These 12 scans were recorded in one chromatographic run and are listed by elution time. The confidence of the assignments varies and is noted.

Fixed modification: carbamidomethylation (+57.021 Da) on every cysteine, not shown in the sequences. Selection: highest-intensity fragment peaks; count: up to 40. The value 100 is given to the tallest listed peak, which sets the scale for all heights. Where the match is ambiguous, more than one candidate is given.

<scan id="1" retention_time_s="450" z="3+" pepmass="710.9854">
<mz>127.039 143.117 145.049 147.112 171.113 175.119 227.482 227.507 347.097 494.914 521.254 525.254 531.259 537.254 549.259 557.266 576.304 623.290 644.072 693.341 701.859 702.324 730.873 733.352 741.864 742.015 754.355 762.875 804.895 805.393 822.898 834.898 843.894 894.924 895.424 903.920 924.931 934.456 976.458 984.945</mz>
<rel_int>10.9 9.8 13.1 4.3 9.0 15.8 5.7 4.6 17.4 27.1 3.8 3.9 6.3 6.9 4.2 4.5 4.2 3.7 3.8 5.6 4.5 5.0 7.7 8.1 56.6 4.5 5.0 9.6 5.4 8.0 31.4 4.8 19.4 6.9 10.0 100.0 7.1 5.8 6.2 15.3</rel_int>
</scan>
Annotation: no ion series assigned
Top candidate: no peptide assigned
Measured neutral mass: 2129.934 Da

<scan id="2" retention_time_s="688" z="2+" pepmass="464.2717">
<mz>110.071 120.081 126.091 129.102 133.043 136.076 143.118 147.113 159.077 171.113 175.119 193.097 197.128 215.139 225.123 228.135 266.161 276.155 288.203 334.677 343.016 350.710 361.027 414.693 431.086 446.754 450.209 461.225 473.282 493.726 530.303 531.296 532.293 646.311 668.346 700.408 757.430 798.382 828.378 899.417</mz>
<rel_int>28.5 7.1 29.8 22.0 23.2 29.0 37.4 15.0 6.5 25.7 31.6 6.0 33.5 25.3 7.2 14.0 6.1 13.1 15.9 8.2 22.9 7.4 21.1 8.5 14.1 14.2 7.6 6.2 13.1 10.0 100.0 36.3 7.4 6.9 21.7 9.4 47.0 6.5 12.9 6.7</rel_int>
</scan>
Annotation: no ion series assigned
Top candidate: unassigned
Measured neutral mass: 926.529 Da

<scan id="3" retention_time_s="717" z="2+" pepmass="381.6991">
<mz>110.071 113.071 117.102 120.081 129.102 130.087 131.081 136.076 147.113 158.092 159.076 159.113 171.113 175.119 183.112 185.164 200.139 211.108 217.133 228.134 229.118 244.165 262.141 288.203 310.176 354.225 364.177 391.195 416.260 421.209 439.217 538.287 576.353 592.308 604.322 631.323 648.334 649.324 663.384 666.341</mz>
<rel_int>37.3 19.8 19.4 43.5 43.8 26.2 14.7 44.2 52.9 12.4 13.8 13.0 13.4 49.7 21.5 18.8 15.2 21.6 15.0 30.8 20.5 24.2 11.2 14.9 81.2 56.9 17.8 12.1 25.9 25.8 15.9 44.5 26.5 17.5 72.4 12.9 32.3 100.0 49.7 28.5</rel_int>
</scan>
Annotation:
- 175.119: y1
- 288.203: y2
- 416.260: y3
- 604.322: y5
- 159.076: b2
- 158.092: y1-NH3
- 131.081: a2
Top candidate: GTGMQIR
Confidence: tentative, 55%
Alternative assignments: n/a
Measured neutral mass: 761.384 Da

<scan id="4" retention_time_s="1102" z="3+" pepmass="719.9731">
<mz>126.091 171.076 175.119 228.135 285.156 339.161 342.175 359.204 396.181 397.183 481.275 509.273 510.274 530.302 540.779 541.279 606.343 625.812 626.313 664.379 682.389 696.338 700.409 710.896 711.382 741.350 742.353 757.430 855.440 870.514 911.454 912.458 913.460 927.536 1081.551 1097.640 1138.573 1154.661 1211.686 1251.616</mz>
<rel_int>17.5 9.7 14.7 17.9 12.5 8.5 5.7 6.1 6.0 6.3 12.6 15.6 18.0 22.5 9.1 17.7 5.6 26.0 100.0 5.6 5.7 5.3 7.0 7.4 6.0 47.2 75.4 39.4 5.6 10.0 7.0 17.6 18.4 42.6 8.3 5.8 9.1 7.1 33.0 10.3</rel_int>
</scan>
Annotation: no ion series assigned
Top candidate: unknown
Measured neutral mass: 2156.897 Da

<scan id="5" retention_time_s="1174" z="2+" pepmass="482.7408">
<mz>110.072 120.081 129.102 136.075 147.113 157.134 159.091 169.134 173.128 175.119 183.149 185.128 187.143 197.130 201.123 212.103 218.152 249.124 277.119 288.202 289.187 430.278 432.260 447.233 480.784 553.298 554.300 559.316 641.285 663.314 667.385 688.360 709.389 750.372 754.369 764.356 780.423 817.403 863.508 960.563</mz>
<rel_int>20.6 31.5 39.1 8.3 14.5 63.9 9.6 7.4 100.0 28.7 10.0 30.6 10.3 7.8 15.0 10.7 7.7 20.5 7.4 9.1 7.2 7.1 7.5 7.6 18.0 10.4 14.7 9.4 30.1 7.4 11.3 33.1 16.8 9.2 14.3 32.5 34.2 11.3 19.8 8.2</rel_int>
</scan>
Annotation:
- 175.119: y1
- 430.278: y4
- 559.316: y5
- 688.360: y6
- 817.403: y7
- 277.119: b2
- 249.124: a2
- 120.081: immonium F
Top candidate: FEEELAAR
Confidence: fairly confident, 90%
Alternative assignments: n/a
Calculated mass: 963.4662 Da; Mass error: +0.9 ppm; Intensity explained: 20%; Backbone bonds with an ion: 5 of 7; Measured neutral mass: 963.467 Da
Likely co-fragmented peptide: ALAGVTYAAK (2+), giving y1 147.113, b2 185.128, y3 289.187, y5 553.298, y7 709.389, y8 780.423

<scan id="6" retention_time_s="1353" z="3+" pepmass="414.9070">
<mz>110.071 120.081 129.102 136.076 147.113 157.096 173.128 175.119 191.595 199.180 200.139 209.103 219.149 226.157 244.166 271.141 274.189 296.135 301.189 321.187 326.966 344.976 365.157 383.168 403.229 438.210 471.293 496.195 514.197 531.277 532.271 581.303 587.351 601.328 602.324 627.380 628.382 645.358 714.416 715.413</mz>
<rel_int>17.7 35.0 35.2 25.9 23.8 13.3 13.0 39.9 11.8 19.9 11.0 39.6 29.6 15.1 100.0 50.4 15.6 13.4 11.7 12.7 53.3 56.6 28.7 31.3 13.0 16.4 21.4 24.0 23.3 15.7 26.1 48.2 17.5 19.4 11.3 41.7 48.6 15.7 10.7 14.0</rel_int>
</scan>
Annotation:
- 175.119: y1
- 274.189: y2
- 403.229: y3
- 532.271: y4
- 645.358: y5
Top candidate: VKQELLEEVR
Confidence: fairly confident, 90%
Alternative assignments: n/a
Calculated mass: 1241.6980 Da; Mass error: +1.0 ppm; Intensity explained: 10%; Backbone bonds with an ion: 5 of 9; Measured neutral mass: 1241.699 Da
Likely co-fragmented peptide: AHSSMVGVNLPK (3+), giving y1 147.113, b2 209.103, y2 244.166, b3 296.135, b4 383.168, y4 471.293, y6 627.380

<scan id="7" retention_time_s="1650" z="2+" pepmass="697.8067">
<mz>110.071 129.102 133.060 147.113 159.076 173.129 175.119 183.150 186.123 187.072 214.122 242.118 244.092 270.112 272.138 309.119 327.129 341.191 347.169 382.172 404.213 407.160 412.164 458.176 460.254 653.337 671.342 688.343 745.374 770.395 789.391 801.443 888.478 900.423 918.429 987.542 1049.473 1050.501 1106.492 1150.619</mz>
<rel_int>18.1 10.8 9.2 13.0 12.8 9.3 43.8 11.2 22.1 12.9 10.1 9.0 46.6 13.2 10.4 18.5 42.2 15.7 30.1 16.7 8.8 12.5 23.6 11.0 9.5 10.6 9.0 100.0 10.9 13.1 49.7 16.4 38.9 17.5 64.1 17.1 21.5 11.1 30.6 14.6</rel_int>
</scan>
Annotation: no ion series assigned
Top candidate: unidentified
Measured neutral mass: 1393.599 Da

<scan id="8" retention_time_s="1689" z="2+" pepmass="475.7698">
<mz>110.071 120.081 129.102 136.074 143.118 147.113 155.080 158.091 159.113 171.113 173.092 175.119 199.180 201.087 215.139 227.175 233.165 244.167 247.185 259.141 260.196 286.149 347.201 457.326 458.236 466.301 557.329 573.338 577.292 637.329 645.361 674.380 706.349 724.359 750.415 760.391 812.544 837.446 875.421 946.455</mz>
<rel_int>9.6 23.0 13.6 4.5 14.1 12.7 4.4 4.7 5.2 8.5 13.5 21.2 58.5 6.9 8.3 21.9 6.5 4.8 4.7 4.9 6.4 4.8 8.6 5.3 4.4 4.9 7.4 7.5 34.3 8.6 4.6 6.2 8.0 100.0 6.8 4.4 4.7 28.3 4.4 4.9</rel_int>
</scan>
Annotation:
- 175.119: y1
- 347.201: y3
- 577.292: y5
- 724.359: y6
- 837.446: y7
- 227.175: b2
- 158.091: y1-NH3
- 259.141: y2-NH3
- 458.236: y4-H2O
- 706.349: y6-H2O
- 199.180: a2
- 155.080: int AT-H2O
- 173.092: int AT
- 201.087: int EA
- 120.081: immonium F
Top candidate: ILFTEATR
Confidence: fairly confident, 90%
Alternative assignments: n/a
Calculated mass: 949.5233 Da; Mass error: +1.9 ppm; Intensity explained: 66%; Backbone bonds with an ion: 5 of 7; Measured neutral mass: 949.525 Da

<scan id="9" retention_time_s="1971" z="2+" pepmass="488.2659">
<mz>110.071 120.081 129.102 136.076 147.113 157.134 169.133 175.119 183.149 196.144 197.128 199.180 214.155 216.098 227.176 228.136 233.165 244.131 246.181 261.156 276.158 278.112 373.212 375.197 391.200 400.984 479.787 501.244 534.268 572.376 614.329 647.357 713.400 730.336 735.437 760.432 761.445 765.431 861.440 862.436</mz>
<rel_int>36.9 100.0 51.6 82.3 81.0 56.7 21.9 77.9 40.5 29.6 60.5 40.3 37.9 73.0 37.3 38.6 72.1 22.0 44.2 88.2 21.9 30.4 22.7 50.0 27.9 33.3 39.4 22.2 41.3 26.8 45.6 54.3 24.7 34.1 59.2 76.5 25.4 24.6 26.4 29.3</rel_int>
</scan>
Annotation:
- 175.119: y1
- 534.268: y4
- 647.357: y5
- 760.432: y6
- 216.098: b2
Top candidate: SQLLIMDR
Confidence: leaning, 80%
Alternative assignments: IISQCLNK - doubtful, 10%
More than one sequence is compatible with the scan.
Measured neutral mass: 974.517 Da

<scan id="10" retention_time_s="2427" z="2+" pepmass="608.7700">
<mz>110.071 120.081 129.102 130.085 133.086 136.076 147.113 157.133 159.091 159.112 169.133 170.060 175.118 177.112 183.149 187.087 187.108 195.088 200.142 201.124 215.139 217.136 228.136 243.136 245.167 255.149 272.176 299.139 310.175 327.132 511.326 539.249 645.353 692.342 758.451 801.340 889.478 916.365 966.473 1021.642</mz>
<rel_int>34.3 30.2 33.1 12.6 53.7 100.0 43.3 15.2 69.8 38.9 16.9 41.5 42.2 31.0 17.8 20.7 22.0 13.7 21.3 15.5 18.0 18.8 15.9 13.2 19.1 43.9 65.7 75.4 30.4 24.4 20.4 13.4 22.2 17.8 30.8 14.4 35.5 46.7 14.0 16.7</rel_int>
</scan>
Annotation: no ion series assigned
Top candidate: none found
Measured neutral mass: 1215.525 Da

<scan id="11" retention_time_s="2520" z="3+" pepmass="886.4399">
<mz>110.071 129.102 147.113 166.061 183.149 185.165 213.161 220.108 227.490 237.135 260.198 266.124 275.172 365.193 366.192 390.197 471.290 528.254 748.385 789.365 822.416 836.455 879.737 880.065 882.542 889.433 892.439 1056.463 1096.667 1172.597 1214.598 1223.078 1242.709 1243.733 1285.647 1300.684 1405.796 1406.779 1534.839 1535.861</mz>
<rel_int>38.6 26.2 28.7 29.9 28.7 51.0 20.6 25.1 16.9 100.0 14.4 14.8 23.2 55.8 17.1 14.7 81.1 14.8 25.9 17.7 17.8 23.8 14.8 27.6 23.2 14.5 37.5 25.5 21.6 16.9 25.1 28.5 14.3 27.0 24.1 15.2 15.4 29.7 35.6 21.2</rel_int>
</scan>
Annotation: no ion series assigned
Top candidate: unknown
Measured neutral mass: 2656.298 Da
Part of the spectrum fits: VHQYFNVGLIQPGAVK (2+), giving y1 147.113, b2 237.135, b3 365.193, y5 471.290, b4 528.254, b6 789.365, y9 882.542

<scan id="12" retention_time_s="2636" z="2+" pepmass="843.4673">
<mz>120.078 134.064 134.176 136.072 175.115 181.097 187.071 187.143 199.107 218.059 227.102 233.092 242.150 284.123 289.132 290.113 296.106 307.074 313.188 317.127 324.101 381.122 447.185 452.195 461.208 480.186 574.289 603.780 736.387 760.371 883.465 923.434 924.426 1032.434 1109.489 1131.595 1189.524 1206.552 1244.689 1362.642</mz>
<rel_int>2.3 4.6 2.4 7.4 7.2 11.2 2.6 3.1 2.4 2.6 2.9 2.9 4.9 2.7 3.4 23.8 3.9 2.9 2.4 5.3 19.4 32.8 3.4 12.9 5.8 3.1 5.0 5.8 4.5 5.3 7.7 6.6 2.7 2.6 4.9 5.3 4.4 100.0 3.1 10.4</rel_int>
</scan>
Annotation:
- 736.387: y13²⁺
- 289.132: y2-NH3
- 187.143: a2
Top candidate: TIPMTINDIVKPGMR
Confidence: tentative, 60%
Alternative assignments: LQAQLSELQAQLSQK via the M+1 peak - doubtful, 15%
More than one sequence is compatible with the scan.
Measured neutral mass: 1684.920 Da
Likely co-fragmented peptide: YCGVPGEYWLGNDR (2+), giving b2 324.101, b3 381.122, y4 461.208, y6 760.371, y7 923.434, y10 1206.552, y12 1362.642

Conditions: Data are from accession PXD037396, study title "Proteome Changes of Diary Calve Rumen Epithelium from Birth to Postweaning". The specimen is from Bos taurus. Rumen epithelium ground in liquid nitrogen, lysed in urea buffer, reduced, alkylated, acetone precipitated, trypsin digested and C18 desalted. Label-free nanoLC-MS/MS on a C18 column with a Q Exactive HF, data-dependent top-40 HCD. Recorded for this sample: strain: Holstein; material: rumen epithelium. For digestion, trypsin was used. These are HCD spectra acquired on Q Exactive HF.